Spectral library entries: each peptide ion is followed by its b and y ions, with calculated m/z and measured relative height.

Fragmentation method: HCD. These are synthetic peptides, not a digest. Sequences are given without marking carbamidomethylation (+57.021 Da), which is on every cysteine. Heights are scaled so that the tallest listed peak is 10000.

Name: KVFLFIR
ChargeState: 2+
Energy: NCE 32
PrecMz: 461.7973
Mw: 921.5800
mz_array: [175.1190,228.1707,288.2030,435.2714,548.3555,695.4239,794.4923]
intensity_array: [3301,500,800,1200,1600,10000,6001]
label: ["y1","b2","y2","y3","y4","y5","y6"]

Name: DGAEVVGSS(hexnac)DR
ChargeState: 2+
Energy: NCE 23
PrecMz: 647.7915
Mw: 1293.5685
mz_array: [173.0557,175.1190,244.0928,290.1459,373.1354,472.2038,526.2487,571.2722,580.2573,628.2937,667.2893,715.3257,724.3108,823.3792,922.4476,1051.4902]
intensity_array: [1000,500,2700,200,5200,7300,400,3601,700,500,1200,300,9902,10000,3799,1200]
label: ["b2","y1","b3","y2","b4","b5","y8 2+","b6","y3","b7","y4","b8","y5","y6","y7","y8"]

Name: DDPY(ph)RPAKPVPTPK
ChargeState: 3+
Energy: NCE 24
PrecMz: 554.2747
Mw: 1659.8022
mz_array: [147.1128,231.0612,244.1656,319.6972,383.7447,442.2660,512.2184,610.2790,638.3872,667.3550,709.3292,715.8814,895.3346,1023.4296]
intensity_array: [208,3543,2083,1459,417,1041,2291,417,6251,834,1459,10000,1667,834]
label: ["y1","b2","y2","y6 2+","y7 2+","y4","b8 2+","b10 2+","y6","y11 2+","b12 2+","y12 2+","b7","b8"]

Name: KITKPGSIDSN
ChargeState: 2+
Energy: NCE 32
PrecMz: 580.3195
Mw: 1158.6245
mz_array: [133.0608,220.0928,242.1863,343.2340,470.7767,471.3289,514.2928,689.3101,712.4352,817.4050,825.5193,918.4527,940.5462,1027.5782,1031.5367]
intensity_array: [5717,3333,1587,1587,2859,3016,953,10000,953,1587,1905,9527,2382,1746,3969]
label: ["y1","y2","b2","b3","b9 2+","b4","b10 2+","y7","b7","y8","b8","y9","b9","b10","y10"]

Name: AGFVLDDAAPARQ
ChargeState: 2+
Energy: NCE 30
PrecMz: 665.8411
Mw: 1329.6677
mz_array: [129.0659,276.1343,303.1775,374.2146,375.2027,471.2674,488.2867,542.3045,601.8118,603.3137,613.3416,718.3406,728.3686,789.3777,843.3955,860.4149,956.4796,957.4677,1055.5480]
intensity_array: [200,6802,300,200,2800,6802,700,3101,200,300,3401,300,3301,300,8301,300,10000,2800,1400]
label: ["b2","b3","y2","y3","b4","y4","b5","y5","y11 2+","b6","y6","b7","y7","b8","y8","b9","y9","b10","y10"]

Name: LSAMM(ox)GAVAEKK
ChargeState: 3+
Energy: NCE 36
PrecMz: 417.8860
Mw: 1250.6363
mz_array: [147.1128,201.1234,238.1474,272.1605,275.2078,287.6816,351.7109,403.2010,404.2504,425.2286,475.2875,490.7488,574.3559,607.2578,645.3930,678.2949,702.4145,849.4499,980.4904]
intensity_array: [4600,2300,300,1300,9902,300,300,1400,2000,1000,7100,1801,5298,500,1600,200,10000,3201,400]
label: ["y1","b2","y4 2+","b3","y2","y5 2+","y7 2+","b4","y3","y8 2+","y4","y9 2+","y5","b6","y6","b7","y7","y8","y9"]

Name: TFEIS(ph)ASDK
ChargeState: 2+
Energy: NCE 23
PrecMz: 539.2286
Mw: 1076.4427
mz_array: [147.1128,249.1234,262.1397,378.1660,415.1706,488.7048,491.2500,587.2073,700.2913,829.3339,976.4023]
intensity_array: [200,8999,200,5200,300,800,1300,4099,4600,10000,400]
label: ["y1","b2","y2","b3","y7 2+","y8 2+","b4","y5","y6","y7","y8"]

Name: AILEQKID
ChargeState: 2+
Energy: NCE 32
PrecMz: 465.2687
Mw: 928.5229
mz_array: [134.0448,185.1284,247.1288,298.2125,373.2082,375.2238,427.2551,503.2824,555.3137,632.3250,683.4086,745.4091,796.4927,858.4931]
intensity_array: [1500,10000,700,1100,1300,6401,400,5098,400,4700,300,7500,300,100]
label: ["y1","b2","y2","b3","y6 2+","y3","b4","y4","b5","y5","b6","y6","b7","y7"]

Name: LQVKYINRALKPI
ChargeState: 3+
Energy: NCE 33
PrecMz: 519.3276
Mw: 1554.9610
mz_array: [132.1019,229.1547,242.1499,341.2183,357.2496,406.2610,462.8031,508.3060,544.3348,600.3666,608.3823,632.3766,657.9164,664.4141,697.4719,712.9404,721.9457,811.5148,859.5036,924.5989,1087.6622,1199.7260]
intensity_array: [700,10000,5200,700,700,200,200,300,1899,800,2000,400,3601,2800,200,400,1400,400,2000,500,1899,300]
label: ["y1","y2","b2","b3","y3","y7 2+","y8 2+","b8 2+","y9 2+","b10 2+","y10 2+","b5","y11 2+","b11 2+","y6","b12 2+","y12 2+","y7","b7","y8","y9","b10"]

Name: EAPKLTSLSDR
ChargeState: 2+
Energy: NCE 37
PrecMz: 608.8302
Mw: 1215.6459
mz_array: [175.1190,201.0870,290.1459,377.1779,460.2640,490.2620,508.7904,539.3188,544.3090,577.2940,678.3417,791.4258,919.5208,1016.5735]
intensity_array: [3000,400,200,600,1600,600,2800,200,400,2600,8101,10000,2400,1899]
label: ["y1","b2","y2","y3","y8 2+","y4","y9 2+","b5","y10 2+","y5","y6","y7","y8","y9"]

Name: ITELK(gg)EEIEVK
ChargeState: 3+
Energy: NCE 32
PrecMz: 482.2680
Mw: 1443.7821
mz_array: [147.1128,215.1390,244.6576,246.1812,344.1816,350.2054,375.2238,457.2657,479.2480,488.3079,494.7691,551.3112,615.8325,617.3505,666.3563,699.4036,746.3931,828.4462,957.4888,988.5309,1101.6150,1230.6576]
intensity_array: [7202,7598,100,10000,3000,100,4199,1300,100,5498,3899,5801,400,5400,2900,300,9502,300,500,3799,2100,100]
label: ["y1","b2","y4 2+","y2","b3","b5 2+","y3","b4","b7 2+","y4","y7 2+","y8 2+","y9 2+","y5","y10 2+","b5","y6","b6","b7","y7","y8","y9"]

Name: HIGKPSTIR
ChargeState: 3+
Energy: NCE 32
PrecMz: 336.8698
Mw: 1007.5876
mz_array: [175.1190,218.6370,251.1503,267.1634,287.1714,288.2030,308.1717,379.7296,389.2507,436.2667,476.2827,573.3355,758.4519]
intensity_array: [5522,298,4924,597,1642,1343,1343,298,4031,895,10000,8657,1045]
label: ["y1","b4 2+","b2","b5 2+","y5 2+","y2","b3","y7 2+","y3","b4","y4","y5","y7"]